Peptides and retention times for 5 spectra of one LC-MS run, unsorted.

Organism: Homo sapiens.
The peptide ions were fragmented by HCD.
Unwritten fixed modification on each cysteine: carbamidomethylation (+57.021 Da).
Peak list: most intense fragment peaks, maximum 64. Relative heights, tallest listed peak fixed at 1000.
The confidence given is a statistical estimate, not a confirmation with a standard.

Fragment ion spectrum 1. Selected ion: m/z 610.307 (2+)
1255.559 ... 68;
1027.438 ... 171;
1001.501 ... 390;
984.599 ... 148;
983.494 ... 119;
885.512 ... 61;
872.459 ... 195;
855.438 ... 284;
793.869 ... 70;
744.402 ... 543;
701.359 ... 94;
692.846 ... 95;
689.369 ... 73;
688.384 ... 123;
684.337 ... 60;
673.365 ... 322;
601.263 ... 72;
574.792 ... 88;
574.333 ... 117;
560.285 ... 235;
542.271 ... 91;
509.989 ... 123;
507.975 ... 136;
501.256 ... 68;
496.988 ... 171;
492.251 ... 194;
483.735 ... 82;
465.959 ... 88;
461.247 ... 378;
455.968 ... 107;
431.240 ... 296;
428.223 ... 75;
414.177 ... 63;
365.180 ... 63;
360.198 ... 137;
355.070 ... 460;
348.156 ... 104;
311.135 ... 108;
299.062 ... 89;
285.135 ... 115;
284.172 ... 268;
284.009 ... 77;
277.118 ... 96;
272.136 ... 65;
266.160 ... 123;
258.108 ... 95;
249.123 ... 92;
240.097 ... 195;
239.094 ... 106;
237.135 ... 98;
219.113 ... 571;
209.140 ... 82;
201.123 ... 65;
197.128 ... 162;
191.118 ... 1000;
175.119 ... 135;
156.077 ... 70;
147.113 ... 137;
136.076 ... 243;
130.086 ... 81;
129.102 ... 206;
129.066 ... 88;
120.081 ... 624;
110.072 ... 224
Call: AFEQALEFHK (confidence 99%)
Peaks accounted for: 147.11 y1, 284.17 y2, 431.24 y3, 560.29 y4, 673.37 y5, 744.40 y6, 872.46 y7, 1001.50 y8, 501.26 y8²⁺, 574.79 y9²⁺, 219.11 b2, 348.16 b3, 129.10 y1-H2O, 130.09 y1-NH3, 266.16 y2-H2O, 542.27 y4-H2O, 855.44 y7-NH3, 428.22 y7-NH3²⁺, 983.49 y8-H2O, 492.25 y8-H2O²⁺, 191.12 a2, 240.10 internal-EQ-H2O, 249.12 internal-FE-CO, 258.11 internal-EQ, 277.12 internal-FE, 285.14 internal-FH, 414.18 internal-EFH, 110.07 H immonium, 120.08 F immonium
RT (min): 41.2

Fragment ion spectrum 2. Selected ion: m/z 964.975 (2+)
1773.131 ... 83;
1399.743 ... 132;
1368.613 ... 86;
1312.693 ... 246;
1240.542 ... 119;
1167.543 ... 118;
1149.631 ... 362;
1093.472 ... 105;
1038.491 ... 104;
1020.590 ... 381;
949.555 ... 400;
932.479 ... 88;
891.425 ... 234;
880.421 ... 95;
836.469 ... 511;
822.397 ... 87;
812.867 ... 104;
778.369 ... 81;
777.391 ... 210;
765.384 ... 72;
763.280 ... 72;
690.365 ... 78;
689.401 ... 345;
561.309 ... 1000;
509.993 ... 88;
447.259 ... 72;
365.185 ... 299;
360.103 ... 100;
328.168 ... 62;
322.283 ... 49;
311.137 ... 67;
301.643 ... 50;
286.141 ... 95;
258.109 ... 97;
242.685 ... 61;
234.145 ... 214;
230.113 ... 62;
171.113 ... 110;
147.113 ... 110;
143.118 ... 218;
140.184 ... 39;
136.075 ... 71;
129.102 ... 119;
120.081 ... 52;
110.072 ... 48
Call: GIDDESYEAIFKPVMSK (confidence 99%)
Peaks accounted for: 147.11 y1, 234.15 y2, 365.19 y3, 561.31 y5, 689.40 y6, 836.47 y7, 949.56 y8, 1020.59 y9, 1149.63 y10, 1312.69 y11, 1399.74 y12, 822.40 y14²⁺, 171.11 b2, 286.14 b3, 1093.47 b10, 1240.54 b11, 1368.61 b12, 129.10 y1-H2O, 143.12 a2, 328.17 internal-PVM, 360.10 internal-DDE, 120.08 F immonium, 136.08 Y immonium
RT (min): 53.2

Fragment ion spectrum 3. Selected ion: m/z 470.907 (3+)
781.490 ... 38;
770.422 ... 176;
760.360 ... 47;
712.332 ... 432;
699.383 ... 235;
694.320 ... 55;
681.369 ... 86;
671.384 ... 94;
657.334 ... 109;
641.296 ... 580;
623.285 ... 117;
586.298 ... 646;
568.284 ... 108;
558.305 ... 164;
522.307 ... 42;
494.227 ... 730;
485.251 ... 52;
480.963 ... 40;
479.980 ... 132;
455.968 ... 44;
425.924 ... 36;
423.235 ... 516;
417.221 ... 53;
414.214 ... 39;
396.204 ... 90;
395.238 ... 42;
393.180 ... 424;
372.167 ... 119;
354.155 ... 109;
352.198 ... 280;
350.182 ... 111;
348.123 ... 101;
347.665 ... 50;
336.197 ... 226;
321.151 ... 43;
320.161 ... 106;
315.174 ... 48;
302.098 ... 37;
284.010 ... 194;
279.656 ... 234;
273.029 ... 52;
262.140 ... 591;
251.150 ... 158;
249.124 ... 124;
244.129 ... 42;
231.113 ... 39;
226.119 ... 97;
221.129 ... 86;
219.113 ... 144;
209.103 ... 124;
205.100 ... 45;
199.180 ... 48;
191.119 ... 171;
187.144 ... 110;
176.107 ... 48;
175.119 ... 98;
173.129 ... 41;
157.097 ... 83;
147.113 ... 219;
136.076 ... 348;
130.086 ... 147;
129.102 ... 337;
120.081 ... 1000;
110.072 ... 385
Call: TIHAYIAFTMDK (confidence 99%)
Peaks accounted for: 147.11 y1, 262.14 y2, 393.18 y3, 494.23 y4, 641.30 y5, 321.15 y5²⁺, 712.33 y6, 352.20 b3, 423.24 b4, 586.30 b5, 699.38 b6, 770.42 b7, 129.10 y1-H2O, 130.09 y1-NH3, 244.13 y2-H2O, 623.29 y5-H2O, 694.32 y6-H2O, 347.67 y6-H2O²⁺, 568.28 b5-H2O, 681.37 b6-H2O, 187.14 a2, 395.24 a4, 558.31 a5, 671.38 a6, 191.12 internal-AF-CO, 209.10 internal-HA, 219.11 internal-AF, 221.13 internal-FT-CO, 231.11 internal-FT-H2O, 249.12 internal-FT, 251.15 internal-IH, 320.16 internal-AFT, 348.12 internal-TMD, 372.17 internal-HAY, 485.25 internal-IHAY, 110.07 H immonium, 120.08 F immonium, 136.08 Y immonium
RT (min): 46.8

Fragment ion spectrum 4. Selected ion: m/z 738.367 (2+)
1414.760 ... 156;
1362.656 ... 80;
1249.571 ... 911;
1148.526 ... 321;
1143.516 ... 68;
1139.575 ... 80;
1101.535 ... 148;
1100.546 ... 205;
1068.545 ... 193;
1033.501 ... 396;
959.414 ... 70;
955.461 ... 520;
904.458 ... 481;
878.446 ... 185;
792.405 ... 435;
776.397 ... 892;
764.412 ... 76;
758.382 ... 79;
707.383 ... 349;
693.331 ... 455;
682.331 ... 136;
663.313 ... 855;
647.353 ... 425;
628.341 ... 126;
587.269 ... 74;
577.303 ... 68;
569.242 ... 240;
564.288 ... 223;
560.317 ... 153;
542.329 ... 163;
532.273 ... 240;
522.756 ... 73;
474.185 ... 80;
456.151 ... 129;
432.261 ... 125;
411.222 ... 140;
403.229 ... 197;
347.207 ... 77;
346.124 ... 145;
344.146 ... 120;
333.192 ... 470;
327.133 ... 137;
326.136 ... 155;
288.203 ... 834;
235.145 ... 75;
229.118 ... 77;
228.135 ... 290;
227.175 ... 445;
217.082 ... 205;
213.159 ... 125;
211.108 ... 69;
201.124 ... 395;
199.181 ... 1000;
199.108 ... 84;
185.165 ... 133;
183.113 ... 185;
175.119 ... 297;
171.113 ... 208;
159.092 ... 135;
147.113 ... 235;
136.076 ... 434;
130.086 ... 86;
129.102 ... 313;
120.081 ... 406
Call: LLTDEQIMEDLR (confidence 90%)
Peaks accounted for: 175.12 y1, 288.20 y2, 403.23 y3, 532.27 y4, 663.31 y5, 776.40 y6, 904.46 y7, 1033.50 y8, 1148.53 y9, 1249.57 y10, 1362.66 y11, 227.18 b2, 758.38 y6-H2O, 199.18 a2, 201.12 internal-DL-CO, 217.08 internal-TD, 229.12 internal-DL, 346.12 internal-TDE, 474.19 internal-TDEQ
RT (min): 54.4

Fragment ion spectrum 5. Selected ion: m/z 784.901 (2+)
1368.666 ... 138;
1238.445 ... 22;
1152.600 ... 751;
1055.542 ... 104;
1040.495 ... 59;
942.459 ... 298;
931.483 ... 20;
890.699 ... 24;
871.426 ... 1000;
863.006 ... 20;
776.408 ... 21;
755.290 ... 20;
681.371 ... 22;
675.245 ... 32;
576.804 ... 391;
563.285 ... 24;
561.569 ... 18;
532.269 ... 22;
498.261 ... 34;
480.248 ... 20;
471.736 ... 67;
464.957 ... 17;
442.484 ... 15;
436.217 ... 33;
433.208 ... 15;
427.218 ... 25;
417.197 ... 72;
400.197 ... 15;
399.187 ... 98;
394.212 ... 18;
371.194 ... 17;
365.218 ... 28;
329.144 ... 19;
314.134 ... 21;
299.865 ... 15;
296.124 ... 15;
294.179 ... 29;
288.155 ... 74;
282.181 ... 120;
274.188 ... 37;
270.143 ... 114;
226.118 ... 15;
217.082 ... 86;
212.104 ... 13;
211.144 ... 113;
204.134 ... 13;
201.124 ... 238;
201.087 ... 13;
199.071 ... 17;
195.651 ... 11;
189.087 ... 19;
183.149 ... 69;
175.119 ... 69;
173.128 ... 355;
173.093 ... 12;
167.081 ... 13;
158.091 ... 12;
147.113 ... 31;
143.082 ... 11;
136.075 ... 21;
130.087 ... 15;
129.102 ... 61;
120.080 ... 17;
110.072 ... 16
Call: TVSEPLAPNQEEVR (confidence 99%)
Peaks accounted for: 175.12 y1, 274.19 y2, 532.27 y4, 871.43 y7, 436.22 y7²⁺, 942.46 y8, 471.74 y8²⁺, 1055.54 y9, 1152.60 y10, 576.80 y10²⁺, 1368.67 y12, 201.12 b2, 288.16 b3, 417.20 b4, 158.09 y1-NH3, 270.14 b3-H2O, 399.19 b4-H2O, 173.13 a2, 183.15 internal-PL-CO, 189.09 internal-SE-CO, 199.07 internal-SE-H2O, 211.14 internal-PL, 212.10 internal-PN, 217.08 internal-SE, 282.18 internal-PLA, 296.12 internal-SEP-H2O, 314.13 internal-SEP, 427.22 internal-SEPL
RT (min): 40.5